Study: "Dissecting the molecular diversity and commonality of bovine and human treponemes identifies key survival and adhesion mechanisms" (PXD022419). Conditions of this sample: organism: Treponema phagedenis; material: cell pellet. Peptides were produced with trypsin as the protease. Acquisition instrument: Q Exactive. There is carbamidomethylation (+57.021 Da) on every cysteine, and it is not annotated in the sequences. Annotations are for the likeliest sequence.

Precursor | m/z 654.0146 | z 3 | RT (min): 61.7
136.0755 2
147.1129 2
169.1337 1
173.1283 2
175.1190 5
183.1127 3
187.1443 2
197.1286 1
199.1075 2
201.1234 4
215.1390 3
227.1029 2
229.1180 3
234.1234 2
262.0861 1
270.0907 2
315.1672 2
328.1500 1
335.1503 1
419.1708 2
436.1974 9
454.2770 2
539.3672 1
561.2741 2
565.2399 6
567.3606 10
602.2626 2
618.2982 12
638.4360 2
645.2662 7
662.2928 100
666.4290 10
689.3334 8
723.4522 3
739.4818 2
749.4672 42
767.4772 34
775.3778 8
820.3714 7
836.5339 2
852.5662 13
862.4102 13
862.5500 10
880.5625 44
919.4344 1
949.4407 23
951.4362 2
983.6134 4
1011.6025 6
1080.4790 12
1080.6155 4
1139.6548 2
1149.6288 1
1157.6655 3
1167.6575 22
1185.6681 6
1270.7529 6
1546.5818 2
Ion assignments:
175.1190 → y_1
335.1503 → y_2
436.1974 → y_3
565.2399 → y_4
662.2928 → y_5
775.3778 → y_6
862.4102 → y_7
949.4407 → y_8
1080.4790 → y_9
454.2770 → b_4
567.3606 → b_5
666.4290 → b_6
767.4772 → b_7
880.5625 → b_8
1011.6025 → b_9
1185.6681 → b_11
419.1708 → y_3-NH3
645.2662 → y_5-NH3
749.4672 → b_7-H2O
862.5500 → b_8-H2O
1080.6155 → b_10-H2O
1167.6575 → b_11-H2O
539.3672 → a_5
638.4360 → a_6
739.4818 → a_7
852.5662 → a_8
983.6134 → a_9
1157.6655 → a_11
169.1337 → int(PV-CO)
173.1283 → int(VT-CO)
183.1127 → int(VT-H2O)
187.1443 → int(TI-CO)
197.1286 → int(PV)
199.1075 → int(PE-CO)
201.1234 → int(VT)
215.1390 → int(TI)
227.1029 → int(PE)
262.0861 → int(TC)
328.1500 → int(PET)
Likeliest peptide: RPVTIVTLMSSLPETCR
Confidence in the match: firm, 99%
Next best: none
PTMs: only the fixed ones
Precursor error: -3.2 ppm
Share of listed intensity explained: 87%
Bonds covered: 13 of 16
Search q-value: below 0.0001
Protein match: Beta-glucuronidase (uidA, A0AAE6IRN6)
Likely co-fragmented peptide: LGGQIVGSISGAVMAGGSQNR (3+, m/z 653.67): y_5 561.2741, y_6 618.2982, y_7 689.3334, y_8 820.3714